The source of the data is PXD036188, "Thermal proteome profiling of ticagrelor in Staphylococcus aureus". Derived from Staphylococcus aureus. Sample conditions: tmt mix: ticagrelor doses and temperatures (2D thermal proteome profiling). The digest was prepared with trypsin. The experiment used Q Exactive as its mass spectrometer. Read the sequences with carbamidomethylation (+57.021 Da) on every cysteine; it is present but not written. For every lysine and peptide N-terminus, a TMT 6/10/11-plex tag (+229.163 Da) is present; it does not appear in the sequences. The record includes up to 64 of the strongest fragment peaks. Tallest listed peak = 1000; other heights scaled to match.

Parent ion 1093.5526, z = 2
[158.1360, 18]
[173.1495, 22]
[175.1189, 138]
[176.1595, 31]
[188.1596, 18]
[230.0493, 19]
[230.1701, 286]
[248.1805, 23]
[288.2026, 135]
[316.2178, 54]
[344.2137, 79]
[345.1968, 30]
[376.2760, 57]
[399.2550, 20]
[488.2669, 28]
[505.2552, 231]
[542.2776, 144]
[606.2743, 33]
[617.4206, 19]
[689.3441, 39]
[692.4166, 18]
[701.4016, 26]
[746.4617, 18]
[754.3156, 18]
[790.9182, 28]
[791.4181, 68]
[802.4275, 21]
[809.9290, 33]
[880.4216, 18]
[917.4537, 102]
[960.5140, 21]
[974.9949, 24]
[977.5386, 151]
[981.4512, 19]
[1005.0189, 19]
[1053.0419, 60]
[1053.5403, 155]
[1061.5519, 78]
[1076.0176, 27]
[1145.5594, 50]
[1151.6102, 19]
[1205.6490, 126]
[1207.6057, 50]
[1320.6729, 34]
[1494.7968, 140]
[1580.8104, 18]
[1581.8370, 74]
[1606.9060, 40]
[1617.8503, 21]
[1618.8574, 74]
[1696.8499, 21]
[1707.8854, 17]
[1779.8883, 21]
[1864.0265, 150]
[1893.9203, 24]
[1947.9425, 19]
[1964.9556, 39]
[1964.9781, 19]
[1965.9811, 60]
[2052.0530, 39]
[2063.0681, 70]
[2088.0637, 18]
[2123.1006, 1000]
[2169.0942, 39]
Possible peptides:
#1 NM[+15.9949]DFLDIDKDMAQR (very high)
Matched intensity: 37%
Bonds covered: 7 of 13
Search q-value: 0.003
Stretches of unproven order: M2-D3, F4-L5, I7-D8, K9-D10, M11-Q13
Peak identities:
230.1701: tag ion
505.2552: y4
977.5386: y6
542.2776: b3-CH4SO
175.1189: y1
1205.6490: y8
917.4537: b6-CH4SO
344.2137: b1
1061.5519: precursor-CH4SO^2
316.2178: a1
1145.5594: b8-CH4SO
689.3441: b4-CH4SO
1320.6729: y9
606.2743: b3
790.9182: y11^2
701.4016: internal-DIDK
1617.8503: b10-CH4SO
960.5140: y6-NH3
802.4275: b5-CH4SO
981.4512: b6